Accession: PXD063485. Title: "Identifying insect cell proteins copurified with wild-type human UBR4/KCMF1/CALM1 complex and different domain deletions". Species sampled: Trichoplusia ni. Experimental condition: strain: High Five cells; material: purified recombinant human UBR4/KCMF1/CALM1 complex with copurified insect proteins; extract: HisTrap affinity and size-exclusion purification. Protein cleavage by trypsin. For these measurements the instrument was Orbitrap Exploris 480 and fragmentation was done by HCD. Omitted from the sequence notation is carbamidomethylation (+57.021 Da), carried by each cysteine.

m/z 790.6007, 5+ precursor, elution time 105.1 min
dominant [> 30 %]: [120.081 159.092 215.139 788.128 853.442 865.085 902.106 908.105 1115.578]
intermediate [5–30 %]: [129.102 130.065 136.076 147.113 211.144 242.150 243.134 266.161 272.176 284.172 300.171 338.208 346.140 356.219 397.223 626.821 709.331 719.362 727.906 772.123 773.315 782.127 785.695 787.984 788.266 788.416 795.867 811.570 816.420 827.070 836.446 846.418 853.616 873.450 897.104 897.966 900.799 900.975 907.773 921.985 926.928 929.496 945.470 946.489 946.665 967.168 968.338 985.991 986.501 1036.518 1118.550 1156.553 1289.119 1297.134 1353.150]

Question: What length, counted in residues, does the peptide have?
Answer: Peptide length = 33 residues.

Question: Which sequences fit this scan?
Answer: ELLFTDPLWIQGGPFYTHTEHTIHYVPETIEHK
Certainty: high, 99%

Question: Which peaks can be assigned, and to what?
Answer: y(1) 147.113, y(2) 284.172, y(7) 853.442, y(10)^2 626.821, y(16)^2 985.991, y(17)^2 1036.518, y(20)^3 827.070, y(22)^2 1297.134, y(22)^3 865.085, y(23)^3 907.773, b(2) 243.134, b(3) 356.219, b(6) 719.362, b(7) 816.420, b(8) 929.496, b(9) 1115.578, b(24)^3 945.470, y(1)-H2O 129.102, y(2)-H2O 266.161, b(3)-H2O 338.208, a(2) 215.139, a(7) 788.416, internal-PL 211.144, internal-IQ 242.150, internal-LW-CO 272.176, internal-LW 300.171, internal-PLW 397.223, immonium F 120.081, immonium Y 136.076, immonium W 159.092, y(23)^3 isotope 908.105

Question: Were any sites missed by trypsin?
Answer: None.